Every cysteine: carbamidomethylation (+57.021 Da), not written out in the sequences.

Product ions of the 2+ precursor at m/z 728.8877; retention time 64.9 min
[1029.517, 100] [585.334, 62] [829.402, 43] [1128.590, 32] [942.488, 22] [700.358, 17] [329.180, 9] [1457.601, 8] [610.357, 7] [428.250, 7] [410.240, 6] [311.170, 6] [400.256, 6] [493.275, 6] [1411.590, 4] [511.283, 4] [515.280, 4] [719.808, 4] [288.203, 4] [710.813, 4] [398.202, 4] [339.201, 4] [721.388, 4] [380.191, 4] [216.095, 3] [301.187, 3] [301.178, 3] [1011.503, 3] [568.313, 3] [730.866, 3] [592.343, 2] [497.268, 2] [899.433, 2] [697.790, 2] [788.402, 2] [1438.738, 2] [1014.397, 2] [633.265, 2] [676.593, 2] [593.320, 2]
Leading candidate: GASLVSIEDPAELR (very strong, 99%)
Theoretical neutral mass: 1455.7569 Da; Error: +2.7 ppm; Matched intensity: 83%; Cleavages seen: 8 of 13; Residues the ladder does not order: G1-S3, P10-E12, L13-R14
Fragment assignments:
m/z 1029.517: y9
m/z 585.334: y5
m/z 829.402: y7
m/z 1128.590: y10
m/z 942.488: y8
m/z 700.358: y6
m/z 329.180: b4
m/z 610.357: b7-H2O
m/z 428.250: b5
m/z 410.240: b5-H2O
m/z 311.170: b4-H2O
m/z 400.256: a5
m/z 515.280: b6
m/z 288.203: y2
m/z 216.095: b3
m/z 301.187: a4
m/z 1011.503: y9-H2O
m/z 568.313: y5-NH3
m/z 497.268: b6-H2O

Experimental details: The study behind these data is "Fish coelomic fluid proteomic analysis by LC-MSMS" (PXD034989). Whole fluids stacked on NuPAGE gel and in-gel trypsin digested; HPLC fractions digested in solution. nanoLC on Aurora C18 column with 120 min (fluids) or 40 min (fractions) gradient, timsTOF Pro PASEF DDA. Peptides were produced with trypsin as the protease. The peptides were measured on timsTOF Pro.